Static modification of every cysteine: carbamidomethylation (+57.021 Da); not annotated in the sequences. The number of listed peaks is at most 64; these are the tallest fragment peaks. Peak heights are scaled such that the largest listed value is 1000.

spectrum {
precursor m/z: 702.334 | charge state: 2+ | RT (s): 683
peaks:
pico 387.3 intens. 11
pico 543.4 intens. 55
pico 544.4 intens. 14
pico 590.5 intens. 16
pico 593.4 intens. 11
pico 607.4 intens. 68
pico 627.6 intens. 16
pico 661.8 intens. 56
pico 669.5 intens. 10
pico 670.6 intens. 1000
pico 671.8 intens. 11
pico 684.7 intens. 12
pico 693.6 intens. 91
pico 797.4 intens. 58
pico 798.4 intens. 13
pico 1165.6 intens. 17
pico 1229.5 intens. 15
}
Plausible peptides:
  GPVVEEADRM(ox)ER: 60%
Neutral mass: 1402.653 Da
Fragment annotation:
ion	m/z
b6-H2O	593.4
y4	607.4
prec-H2O²⁺	693.6
b8	797.4
b8 iso1	798.4
b11	1229.5

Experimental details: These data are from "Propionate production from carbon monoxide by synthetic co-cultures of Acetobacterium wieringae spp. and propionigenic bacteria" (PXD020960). Organisms in this study: Acetobacterium wieringae and Anaerotignum neopropionicum DSM 3847. Recorded for this sample: strain: Acetobacterium wieringae strain JM + Anaerotignum neopropionicum DSM 3847; material: cell pellet; treatment: carbon monoxide with 20 mM acetate; medium: basal medium with 1 mM formate, 0.1 g/L yeast extract, 20 mM acetate, CO/N2/CO2 (50:30:20) headspace; time: day 4; extract: SDS lysate, in-gel trypsin digest; fraction: gel slice 2. Proteins were subjected to digestion with trypsin. These are CID spectra acquired on LTQ Orbitrap. Fragment masses are of low resolution, good to about 0.5 m/z.